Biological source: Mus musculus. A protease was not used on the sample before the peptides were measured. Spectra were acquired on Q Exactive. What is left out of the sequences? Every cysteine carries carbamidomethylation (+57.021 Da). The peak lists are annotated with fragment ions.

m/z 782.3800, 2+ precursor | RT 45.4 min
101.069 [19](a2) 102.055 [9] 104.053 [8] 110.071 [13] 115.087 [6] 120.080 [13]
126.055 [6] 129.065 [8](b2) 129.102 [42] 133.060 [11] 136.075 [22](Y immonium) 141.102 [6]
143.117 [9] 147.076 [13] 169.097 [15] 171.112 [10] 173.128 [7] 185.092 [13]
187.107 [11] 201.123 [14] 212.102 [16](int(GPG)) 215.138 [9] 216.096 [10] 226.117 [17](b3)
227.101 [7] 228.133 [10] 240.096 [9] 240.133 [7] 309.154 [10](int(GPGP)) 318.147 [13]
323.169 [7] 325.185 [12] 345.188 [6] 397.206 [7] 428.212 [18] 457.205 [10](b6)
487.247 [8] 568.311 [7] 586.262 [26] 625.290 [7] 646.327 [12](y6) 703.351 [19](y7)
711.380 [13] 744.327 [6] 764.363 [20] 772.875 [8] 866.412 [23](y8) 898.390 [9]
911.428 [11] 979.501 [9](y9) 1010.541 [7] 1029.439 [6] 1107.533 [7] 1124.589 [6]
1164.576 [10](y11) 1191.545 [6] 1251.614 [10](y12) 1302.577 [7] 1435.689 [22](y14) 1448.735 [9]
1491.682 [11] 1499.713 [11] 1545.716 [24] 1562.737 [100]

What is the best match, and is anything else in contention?
AGPSSGQIYGPGPRGY
Estimated confidence: high, 99%

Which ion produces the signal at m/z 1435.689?
That peak, m/z 1435.689, is y14: the last 14 residues (PSSGQIYGPGPRGY), charge 1+.

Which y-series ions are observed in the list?
y6, y7, y8, y9, y11, y12 and y14.

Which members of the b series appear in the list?
b2, b3 and b6.